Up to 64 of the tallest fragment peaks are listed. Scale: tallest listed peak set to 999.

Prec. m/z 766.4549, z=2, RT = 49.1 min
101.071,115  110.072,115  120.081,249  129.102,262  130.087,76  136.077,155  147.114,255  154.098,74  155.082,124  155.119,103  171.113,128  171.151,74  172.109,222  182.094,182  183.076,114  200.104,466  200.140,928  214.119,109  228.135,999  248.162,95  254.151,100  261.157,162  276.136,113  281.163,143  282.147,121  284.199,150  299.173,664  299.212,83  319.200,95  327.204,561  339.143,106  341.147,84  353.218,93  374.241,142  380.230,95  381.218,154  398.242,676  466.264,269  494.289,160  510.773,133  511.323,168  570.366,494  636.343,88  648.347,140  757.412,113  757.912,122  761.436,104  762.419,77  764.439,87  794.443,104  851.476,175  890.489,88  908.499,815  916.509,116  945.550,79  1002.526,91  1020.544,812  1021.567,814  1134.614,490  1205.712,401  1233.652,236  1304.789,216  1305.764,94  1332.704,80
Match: NIVALIGSGHPVLNK
Est. probability: 0.99
Modifications: none; Mass error: +4.6 ppm; Bonds covered: 11 of 14; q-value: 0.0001; Protein's organism: Saccharomyces cerevisiae
Peak labels:
147.114 → y1
261.157 → y2
374.241 → y3
570.366 → y5
764.439 → y7
851.476 → y8
908.499 → y9
1205.712 → y12
1304.789 → y13
228.135 → b2
327.204 → b3
398.242 → b4
511.323 → b5
129.102 → y1-H2O
130.087 → y1-NH3
890.489 → y9-H2O
380.230 → b4-H2O
381.218 → b4-NH3
200.140 → a2
299.212 → a3
171.113 → VA internal
284.199 → IVA internal
339.143 → GSGH internal
110.072 → imm H

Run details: Source species: Saccharomyces cerevisiae. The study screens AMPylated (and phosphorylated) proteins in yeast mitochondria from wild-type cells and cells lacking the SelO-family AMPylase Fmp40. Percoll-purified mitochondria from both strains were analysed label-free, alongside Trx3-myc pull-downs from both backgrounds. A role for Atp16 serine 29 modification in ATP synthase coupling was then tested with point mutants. Experimental condition: material: mitochondria; genotype: wild type; method: Orbitrap Exploris 480, DDA positive mode. The protease used was trypsin. MS2 fragmentation method: HCD.